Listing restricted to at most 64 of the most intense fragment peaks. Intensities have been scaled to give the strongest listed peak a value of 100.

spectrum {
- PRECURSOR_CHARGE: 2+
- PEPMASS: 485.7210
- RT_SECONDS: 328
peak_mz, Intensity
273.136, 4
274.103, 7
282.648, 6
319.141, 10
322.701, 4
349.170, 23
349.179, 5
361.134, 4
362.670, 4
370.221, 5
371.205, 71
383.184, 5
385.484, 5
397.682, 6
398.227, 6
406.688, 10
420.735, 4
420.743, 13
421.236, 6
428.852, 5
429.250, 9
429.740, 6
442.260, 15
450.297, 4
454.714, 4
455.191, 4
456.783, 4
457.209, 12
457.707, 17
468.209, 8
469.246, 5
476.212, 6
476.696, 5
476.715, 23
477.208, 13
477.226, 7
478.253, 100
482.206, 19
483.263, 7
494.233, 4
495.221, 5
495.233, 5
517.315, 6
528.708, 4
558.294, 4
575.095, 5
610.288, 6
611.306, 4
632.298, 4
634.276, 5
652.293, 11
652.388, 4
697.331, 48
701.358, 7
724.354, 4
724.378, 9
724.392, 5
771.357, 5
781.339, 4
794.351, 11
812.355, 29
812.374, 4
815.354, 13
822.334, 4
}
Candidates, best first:
#1 GTDSKYYH (confidence 99%)
Mods: none; Molecular formula: C43H59N11O15; Calculated monoisotopic mass: 969.4192 Da; Precursor mass error: +8.5 ppm; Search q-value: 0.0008; Observed mass: 969.427 Da; Stretches of unproven order: none
Marked peaks:
  319.141 y2
  482.206 y3
  610.288 y4
  697.331 y5
  349.170 y5++
  812.355 y6
  406.688 y6++
  457.209 y7++
  274.103 b3
  361.134 b4
  652.293 b6
  815.354 b7
  794.351 y6-H2O
  397.682 y6-H2O++
  634.276 b6-H2O
  476.715 parent-H2O++
  477.208 parent-NH3++

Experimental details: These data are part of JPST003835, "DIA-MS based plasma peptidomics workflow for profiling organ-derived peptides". The sample was sourced from Mus musculus. Sample details: material: liver; extract: endogenous peptide extract. The peptides under study were measured in the absence of a protease digestion step. Instrument: timsTOF HT.